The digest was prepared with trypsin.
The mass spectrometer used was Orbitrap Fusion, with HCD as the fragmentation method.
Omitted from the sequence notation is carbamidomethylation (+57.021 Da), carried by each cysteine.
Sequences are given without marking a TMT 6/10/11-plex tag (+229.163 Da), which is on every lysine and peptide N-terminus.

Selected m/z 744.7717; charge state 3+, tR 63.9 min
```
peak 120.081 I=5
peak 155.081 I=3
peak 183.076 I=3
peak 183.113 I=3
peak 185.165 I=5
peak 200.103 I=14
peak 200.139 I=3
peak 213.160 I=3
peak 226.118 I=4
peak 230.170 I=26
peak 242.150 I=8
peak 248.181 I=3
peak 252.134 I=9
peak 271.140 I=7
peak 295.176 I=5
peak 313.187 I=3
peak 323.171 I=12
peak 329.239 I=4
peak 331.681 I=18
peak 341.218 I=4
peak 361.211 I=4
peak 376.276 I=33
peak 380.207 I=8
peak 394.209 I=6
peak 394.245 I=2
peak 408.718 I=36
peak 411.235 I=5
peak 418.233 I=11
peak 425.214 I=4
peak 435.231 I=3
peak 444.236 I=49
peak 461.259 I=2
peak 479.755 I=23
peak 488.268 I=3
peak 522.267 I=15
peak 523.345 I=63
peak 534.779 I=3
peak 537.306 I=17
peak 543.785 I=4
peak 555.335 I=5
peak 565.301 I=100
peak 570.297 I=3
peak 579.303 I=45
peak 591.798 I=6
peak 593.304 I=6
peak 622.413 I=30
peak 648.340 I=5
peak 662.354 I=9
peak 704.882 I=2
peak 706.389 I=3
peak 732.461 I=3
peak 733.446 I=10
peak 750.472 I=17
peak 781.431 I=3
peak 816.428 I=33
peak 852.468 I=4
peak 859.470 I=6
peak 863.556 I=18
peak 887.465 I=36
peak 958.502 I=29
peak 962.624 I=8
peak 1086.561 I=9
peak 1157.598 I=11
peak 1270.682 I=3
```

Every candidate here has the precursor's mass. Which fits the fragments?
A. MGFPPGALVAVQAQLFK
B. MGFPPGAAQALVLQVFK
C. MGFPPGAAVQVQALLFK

The answer is B, MGFPPGAAQALVLQVFK. In terms of matched b and y ions, the counts are 8 for A, 16 for B and 9 for C.

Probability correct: 0.99
Fragment ions: imm. F = 120.081; PG internal = 155.081; LV-CO internal = 185.165; AQ internal = 200.103; LV internal = 213.160; PGA internal = 226.118; intact tag = 230.170; LQ internal = 242.150; PPG internal = 252.134; AAQ internal = 271.140; QAL internal = 313.187; PPGA internal = 323.171; VLQ internal = 341.218; b1 = 361.211; y1 = 376.276; PPGAA internal = 394.209; b2 = 418.233; PGAAQ internal = 425.214; PPGAAQ internal = 522.267; y2 = 523.345; a3 = 537.306; b3 = 565.301; y3 = 622.413; b4 = 662.354; y4-H2O = 732.461; y4-NH3 = 733.446; y4 = 750.472; b6 = 816.428; a7 = 859.470; y5 = 863.556; b7 = 887.465; b8 = 958.502; y6 = 962.624; b9 = 1086.561; b10 = 1157.598; b11 = 1270.682